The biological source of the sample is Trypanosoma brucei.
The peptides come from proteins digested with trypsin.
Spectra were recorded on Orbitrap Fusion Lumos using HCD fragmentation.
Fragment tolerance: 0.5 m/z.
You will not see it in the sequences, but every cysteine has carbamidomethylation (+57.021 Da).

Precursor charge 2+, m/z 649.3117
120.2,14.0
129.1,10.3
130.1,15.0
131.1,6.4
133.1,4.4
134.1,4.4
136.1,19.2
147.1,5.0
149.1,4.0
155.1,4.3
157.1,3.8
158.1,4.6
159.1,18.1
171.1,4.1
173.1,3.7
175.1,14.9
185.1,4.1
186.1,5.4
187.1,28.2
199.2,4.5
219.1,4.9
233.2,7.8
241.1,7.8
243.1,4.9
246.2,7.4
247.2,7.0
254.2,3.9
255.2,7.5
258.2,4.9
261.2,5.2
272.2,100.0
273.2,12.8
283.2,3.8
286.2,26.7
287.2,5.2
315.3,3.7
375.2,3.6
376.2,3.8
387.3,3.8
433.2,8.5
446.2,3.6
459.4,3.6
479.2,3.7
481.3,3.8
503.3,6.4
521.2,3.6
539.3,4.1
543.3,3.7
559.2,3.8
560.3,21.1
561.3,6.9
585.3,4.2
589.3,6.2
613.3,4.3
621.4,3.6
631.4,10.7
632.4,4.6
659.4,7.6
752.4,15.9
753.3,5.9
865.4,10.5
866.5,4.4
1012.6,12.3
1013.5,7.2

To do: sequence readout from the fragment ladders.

Precursor neutral mass is 1296.609 Da (m/z 649.3117, charge state 2+).

y series, read from the C-terminus, starting from water plus a proton (19.018):
y1 175.1: +156.1 = R
y2 272.2: +97.1 = P
y3 387.3: +115.1 = D
y5 589.3: +202.0 = a gap (could be A + M, or D + S, or T + T, in either order)
y6 752.4: +163.1 = Y
y7 865.4: +113.0 = L/I
y8 1012.6: +147.2 = F
Mass difference, last y ion to MH+: 285.0 = a gap (could be E + R, or V + W, in either order)

Series: b; read from: N-terminus; start: a proton (1.007):
b ion 187.1: +186.1 = a gap (could be W, or A + D, or E + G, or S + V, in either order)
b ion 286.2: +99.1 = V
b ion 433.2: +147.0 = F

Together the steps give <gap 186.1>VFLY<gap 202.0>DPR, with each open stretch written as its mass. L = Leu or Ile.

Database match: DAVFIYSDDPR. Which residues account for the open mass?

DA accounts for the 186.1 gap (calc. 186.064).
SD accounts for the 202.0 gap (calc. 202.059).
The whole peptide comes to 1296.599 Da, against 1296.609 measured.

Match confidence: 99%
Fragment matches: y2 = 272.2, b2 = 187.1, b3 = 286.2, immonium Y = 136.1, a2 = 159.1, y6 = 752.4, y1 = 175.1, immonium F = 120.2, y8 = 1012.6, y7 = 865.4, b4 = 433.2, y2-NH3 = 255.2, y8 isotope = 1013.5, y5 = 589.3, y6 isotope = 753.3, a3 = 258.2, y1-NH3 = 158.1, y7 isotope = 866.5, y2-H2O = 254.2, y1-H2O = 157.1, y3 = 387.3